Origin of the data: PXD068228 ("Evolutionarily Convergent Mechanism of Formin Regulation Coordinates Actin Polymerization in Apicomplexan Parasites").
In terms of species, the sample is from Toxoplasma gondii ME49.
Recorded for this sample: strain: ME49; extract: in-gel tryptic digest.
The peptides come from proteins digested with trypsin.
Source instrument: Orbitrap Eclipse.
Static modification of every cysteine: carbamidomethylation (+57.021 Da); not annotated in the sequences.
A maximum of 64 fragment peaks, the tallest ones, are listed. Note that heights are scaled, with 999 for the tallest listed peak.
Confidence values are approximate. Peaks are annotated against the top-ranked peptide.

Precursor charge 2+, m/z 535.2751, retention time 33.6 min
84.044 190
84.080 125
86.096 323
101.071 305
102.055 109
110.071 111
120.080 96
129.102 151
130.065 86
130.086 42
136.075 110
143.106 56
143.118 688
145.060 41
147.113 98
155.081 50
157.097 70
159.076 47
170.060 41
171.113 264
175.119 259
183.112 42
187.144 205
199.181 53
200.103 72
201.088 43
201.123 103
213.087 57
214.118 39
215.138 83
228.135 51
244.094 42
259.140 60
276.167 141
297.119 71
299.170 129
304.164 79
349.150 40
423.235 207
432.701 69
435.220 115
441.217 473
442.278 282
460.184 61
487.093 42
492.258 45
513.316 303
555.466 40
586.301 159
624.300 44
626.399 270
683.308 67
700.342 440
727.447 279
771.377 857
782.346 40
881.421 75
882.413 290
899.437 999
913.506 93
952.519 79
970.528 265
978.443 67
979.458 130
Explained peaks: 175.119 y1 +R, 276.167 y2 +T, 423.235 y3 +F, 586.301 y4 +Y, 700.342 y5 +N, 771.377 y6 +A, 899.437 y7 +Q, 171.113 b2 +AV, 299.170 b3 +Q, 259.140 y2-NH3, 683.308 y5-NH3, 881.421 y7-H2O, 882.413 y7-NH3, 441.217 y7-H2O++, 143.118 a2, 200.103 QA internal, 228.135 VQ internal, 349.150 ANY internal, 84.044 immonium Q-NH3, 101.071 immonium Q, 120.080 immonium F, 136.075 immonium Y
Best match: AVQANYFTR (prob. 0.99)
Modified residues: none
Molecular formula: C48H72N14O14
Calculated monoisotopic mass: 1068.5352 Da
Explained intensity: 58%
Protein match: WD domain, G-beta repeat-containing protein (TGME49_239590, A0A125YMP2)
Protein positions: 522-530
Organism: Toxoplasma gondii
Neutral mass: 1068.536 Da